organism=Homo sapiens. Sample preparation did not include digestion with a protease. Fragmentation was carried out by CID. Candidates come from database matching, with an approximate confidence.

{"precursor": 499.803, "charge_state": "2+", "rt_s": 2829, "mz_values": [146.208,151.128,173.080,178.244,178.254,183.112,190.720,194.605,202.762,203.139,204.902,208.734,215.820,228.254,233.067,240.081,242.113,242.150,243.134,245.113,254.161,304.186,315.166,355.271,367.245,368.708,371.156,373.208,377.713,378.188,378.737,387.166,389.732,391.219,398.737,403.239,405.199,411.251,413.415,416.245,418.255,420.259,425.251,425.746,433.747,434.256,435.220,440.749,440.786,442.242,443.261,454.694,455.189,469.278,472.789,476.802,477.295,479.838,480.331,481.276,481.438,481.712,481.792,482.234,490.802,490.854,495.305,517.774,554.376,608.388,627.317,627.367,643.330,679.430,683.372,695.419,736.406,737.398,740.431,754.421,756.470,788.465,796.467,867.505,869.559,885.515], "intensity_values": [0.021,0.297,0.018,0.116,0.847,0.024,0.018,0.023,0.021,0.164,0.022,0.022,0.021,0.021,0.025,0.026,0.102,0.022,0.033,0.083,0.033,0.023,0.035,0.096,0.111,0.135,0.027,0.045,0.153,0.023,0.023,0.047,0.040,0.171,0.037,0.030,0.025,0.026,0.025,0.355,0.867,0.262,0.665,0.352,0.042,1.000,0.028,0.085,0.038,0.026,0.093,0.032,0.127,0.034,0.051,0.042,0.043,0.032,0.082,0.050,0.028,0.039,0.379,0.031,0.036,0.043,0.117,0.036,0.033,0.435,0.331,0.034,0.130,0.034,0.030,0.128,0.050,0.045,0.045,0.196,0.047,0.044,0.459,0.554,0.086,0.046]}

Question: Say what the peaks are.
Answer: {"y(2)": 203.14, "internal IQ": 242.15, "internal PR": 254.16, "y(3)": 304.19, "b(3)": 367.25, "y(4)-H2O": 373.21, "b(7)-H2O++": 389.73, "y(4)": 391.22, "b(7)++": 398.74, "b(8)-H2O++": 425.25, "b(8)-NH3++": 425.75, "b(8)++": 434.26, "y(8)++": 443.26, "b(4)": 480.33, "prec-H2O++": 490.80, "internal PRIQ": 495.31, "b(5)": 608.39, "b(6)": 695.42, "y(7)": 788.47, "b(7)": 796.47, "b(8)": 867.51, "y(8)": 885.52}

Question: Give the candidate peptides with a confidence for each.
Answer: LPRIQSTAL 0.99

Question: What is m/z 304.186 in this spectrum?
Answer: m/z 304.186 = y(3); the last 3 residues (TAL), charge 1+.

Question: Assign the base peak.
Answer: At m/z 434.256 the ion is b(8)++, which denotes the first 8 residues (LPRIQSTA), charge 2+.

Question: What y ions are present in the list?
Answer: y2, y3, y4, y7 and y8.